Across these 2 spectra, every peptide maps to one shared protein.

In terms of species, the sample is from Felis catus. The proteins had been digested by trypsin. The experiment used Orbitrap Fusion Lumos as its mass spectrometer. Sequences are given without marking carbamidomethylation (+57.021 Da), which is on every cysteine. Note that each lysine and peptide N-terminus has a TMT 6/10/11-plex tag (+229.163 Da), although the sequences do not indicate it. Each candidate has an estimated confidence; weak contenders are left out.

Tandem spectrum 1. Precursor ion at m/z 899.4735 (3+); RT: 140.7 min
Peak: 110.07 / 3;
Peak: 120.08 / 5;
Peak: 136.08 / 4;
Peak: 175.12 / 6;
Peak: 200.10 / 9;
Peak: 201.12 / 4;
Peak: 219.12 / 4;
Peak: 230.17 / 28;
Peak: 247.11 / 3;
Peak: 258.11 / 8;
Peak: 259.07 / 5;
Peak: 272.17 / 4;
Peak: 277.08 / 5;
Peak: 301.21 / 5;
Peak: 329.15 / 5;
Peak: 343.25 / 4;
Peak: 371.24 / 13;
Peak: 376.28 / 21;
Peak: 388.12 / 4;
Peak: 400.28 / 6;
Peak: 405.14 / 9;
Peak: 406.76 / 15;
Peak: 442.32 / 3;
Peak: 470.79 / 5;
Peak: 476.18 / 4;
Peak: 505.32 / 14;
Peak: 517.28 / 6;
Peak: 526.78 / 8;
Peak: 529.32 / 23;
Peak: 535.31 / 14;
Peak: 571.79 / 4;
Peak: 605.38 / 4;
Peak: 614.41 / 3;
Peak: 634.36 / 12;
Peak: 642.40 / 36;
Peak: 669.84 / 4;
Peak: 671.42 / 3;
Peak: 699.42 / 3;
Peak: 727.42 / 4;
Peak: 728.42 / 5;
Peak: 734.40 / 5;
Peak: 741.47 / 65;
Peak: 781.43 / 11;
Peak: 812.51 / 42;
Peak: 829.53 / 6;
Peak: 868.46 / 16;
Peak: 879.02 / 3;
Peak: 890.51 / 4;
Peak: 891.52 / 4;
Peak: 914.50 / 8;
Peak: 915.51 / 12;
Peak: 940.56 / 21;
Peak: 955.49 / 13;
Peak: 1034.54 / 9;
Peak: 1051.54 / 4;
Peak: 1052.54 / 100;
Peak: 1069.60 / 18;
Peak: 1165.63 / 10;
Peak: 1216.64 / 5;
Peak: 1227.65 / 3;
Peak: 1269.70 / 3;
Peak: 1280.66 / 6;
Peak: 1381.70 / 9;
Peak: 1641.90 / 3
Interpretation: AVEIVAQEM(+15.99)VTDLPSSFEEK
ID confidence: 0.99
What each peak is:
Peak: 110.07 / 3 none;
Peak: 120.08 / 5 imm F;
Peak: 136.08 / 4 none;
Peak: 175.12 / 6 none;
Peak: 200.10 / 9 internal AQ;
Peak: 201.12 / 4 internal VT;
Peak: 219.12 / 4 internal M(+15.99)V-28;
Peak: 230.17 / 28 tag ion;
Peak: 247.11 / 3 internal M(+15.99)V;
Peak: 258.11 / 8 internal QE;
Peak: 259.07 / 5 internal EM(+15.99)-18;
Peak: 272.17 / 4 none;
Peak: 277.08 / 5 internal EM(+15.99);
Peak: 301.21 / 5 b1;
Peak: 329.15 / 5 internal AQE;
Peak: 343.25 / 4 none;
Peak: 371.24 / 13 none;
Peak: 376.28 / 21 y1;
Peak: 388.12 / 4 none;
Peak: 400.28 / 6 b2;
Peak: 405.14 / 9 internal QEM(+15.99);
Peak: 406.76 / 15 none;
Peak: 442.32 / 3 none;
Peak: 470.79 / 5 none;
Peak: 476.18 / 4 internal AQEM(+15.99);
Peak: 505.32 / 14 y2;
Peak: 517.28 / 6 none;
Peak: 526.78 / 8 y7(2+);
Peak: 529.32 / 23 b3;
Peak: 535.31 / 14 none;
Peak: 571.79 / 4 none;
Peak: 605.38 / 4 none;
Peak: 614.41 / 3 a4;
Peak: 634.36 / 12 y3;
Peak: 642.40 / 36 b4;
Peak: 669.84 / 4 none;
Peak: 671.42 / 3 none;
Peak: 699.42 / 3 none;
Peak: 727.42 / 4 none;
Peak: 728.42 / 5 none;
Peak: 734.40 / 5 none;
Peak: 741.47 / 65 b5;
Peak: 781.43 / 11 y4;
Peak: 812.51 / 42 b6;
Peak: 829.53 / 6 none;
Peak: 868.46 / 16 y5;
Peak: 879.02 / 3 none;
Peak: 890.51 / 4 none;
Peak: 891.52 / 4 none;
Peak: 914.50 / 8 none;
Peak: 915.51 / 12 none;
Peak: 940.56 / 21 b7;
Peak: 955.49 / 13 y6;
Peak: 1034.54 / 9 y7-18;
Peak: 1051.54 / 4 none;
Peak: 1052.54 / 100 y7;
Peak: 1069.60 / 18 b8;
Peak: 1165.63 / 10 y8;
Peak: 1216.64 / 5 b9;
Peak: 1227.65 / 3 none;
Peak: 1269.70 / 3 none;
Peak: 1280.66 / 6 y9;
Peak: 1381.70 / 9 y10;
Peak: 1641.90 / 3 none

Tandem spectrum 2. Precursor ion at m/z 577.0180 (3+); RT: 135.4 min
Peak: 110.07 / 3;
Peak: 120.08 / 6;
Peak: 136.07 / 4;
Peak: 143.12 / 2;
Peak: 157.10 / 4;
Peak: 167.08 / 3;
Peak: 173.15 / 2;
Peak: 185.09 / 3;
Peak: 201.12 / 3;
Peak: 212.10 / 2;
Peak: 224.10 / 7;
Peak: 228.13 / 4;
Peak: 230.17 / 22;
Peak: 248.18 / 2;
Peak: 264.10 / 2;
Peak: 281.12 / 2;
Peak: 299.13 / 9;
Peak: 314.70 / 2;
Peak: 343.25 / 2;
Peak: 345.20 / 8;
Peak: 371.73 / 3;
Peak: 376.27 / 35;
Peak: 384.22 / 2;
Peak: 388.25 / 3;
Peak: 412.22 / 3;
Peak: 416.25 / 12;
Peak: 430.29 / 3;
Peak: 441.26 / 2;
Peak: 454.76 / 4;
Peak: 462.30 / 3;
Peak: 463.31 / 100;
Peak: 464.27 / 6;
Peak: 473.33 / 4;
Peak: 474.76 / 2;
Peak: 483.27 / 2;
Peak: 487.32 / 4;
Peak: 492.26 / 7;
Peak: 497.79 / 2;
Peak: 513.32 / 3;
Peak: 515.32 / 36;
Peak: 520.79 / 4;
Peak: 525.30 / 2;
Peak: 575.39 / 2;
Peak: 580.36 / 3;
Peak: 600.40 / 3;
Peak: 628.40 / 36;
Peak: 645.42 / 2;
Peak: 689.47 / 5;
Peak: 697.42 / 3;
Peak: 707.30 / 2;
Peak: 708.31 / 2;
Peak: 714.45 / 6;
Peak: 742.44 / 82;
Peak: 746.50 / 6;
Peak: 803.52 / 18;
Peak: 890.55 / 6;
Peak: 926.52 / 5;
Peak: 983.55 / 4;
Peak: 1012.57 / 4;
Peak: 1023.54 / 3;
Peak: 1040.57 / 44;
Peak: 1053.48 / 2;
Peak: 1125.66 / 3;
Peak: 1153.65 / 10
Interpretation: WVINPSGGLISK
ID confidence: 0.99
What each peak is:
Peak: 110.07 / 3 none;
Peak: 120.08 / 6 none;
Peak: 136.07 / 4 none;
Peak: 143.12 / 2 none;
Peak: 157.10 / 4 internal PS-28;
Peak: 167.08 / 3 internal PS-18;
Peak: 173.15 / 2 none;
Peak: 185.09 / 3 internal PS;
Peak: 201.12 / 3 internal IS;
Peak: 212.10 / 2 internal NP;
Peak: 224.10 / 7 none;
Peak: 228.13 / 4 internal IN;
Peak: 230.17 / 22 tag ion;
Peak: 248.18 / 2 none;
Peak: 264.10 / 2 none;
Peak: 281.12 / 2 internal NPS-18;
Peak: 299.13 / 9 internal NPS;
Peak: 314.70 / 2 none;
Peak: 343.25 / 2 none;
Peak: 345.20 / 8 none;
Peak: 371.73 / 3 none;
Peak: 376.27 / 35 y1;
Peak: 384.22 / 2 none;
Peak: 388.25 / 3 a1;
Peak: 412.22 / 3 internal INPS;
Peak: 416.25 / 12 b1;
Peak: 430.29 / 3 none;
Peak: 441.26 / 2 none;
Peak: 454.76 / 4 none;
Peak: 462.30 / 3 none;
Peak: 463.31 / 100 y2;
Peak: 464.27 / 6 none;
Peak: 473.33 / 4 none;
Peak: 474.76 / 2 none;
Peak: 483.27 / 2 none;
Peak: 487.32 / 4 a2;
Peak: 492.26 / 7 none;
Peak: 497.79 / 2 none;
Peak: 513.32 / 3 none;
Peak: 515.32 / 36 b2;
Peak: 520.79 / 4 none;
Peak: 525.30 / 2 internal PSGGLI;
Peak: 575.39 / 2 none;
Peak: 580.36 / 3 none;
Peak: 600.40 / 3 a3;
Peak: 628.40 / 36 b3;
Peak: 645.42 / 2 none;
Peak: 689.47 / 5 y4;
Peak: 697.42 / 3 none;
Peak: 707.30 / 2 none;
Peak: 708.31 / 2 none;
Peak: 714.45 / 6 a4;
Peak: 742.44 / 82 b4;
Peak: 746.50 / 6 y5;
Peak: 803.52 / 18 y6;
Peak: 890.55 / 6 y7;
Peak: 926.52 / 5 b6;
Peak: 983.55 / 4 b7;
Peak: 1012.57 / 4 a8;
Peak: 1023.54 / 3 b8-17;
Peak: 1040.57 / 44 b8;
Peak: 1053.48 / 2 none;
Peak: 1125.66 / 3 a9;
Peak: 1153.65 / 10 b9

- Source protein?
  Sterol carrier protein 2 (SCP2, A0ABI7ZBT2).

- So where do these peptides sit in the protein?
  AVEIVAQEMVTDLPSSFEEK (269-288), WVINPSGGLISK (360-371).

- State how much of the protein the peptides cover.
  6%, that is 32 of 562 residues.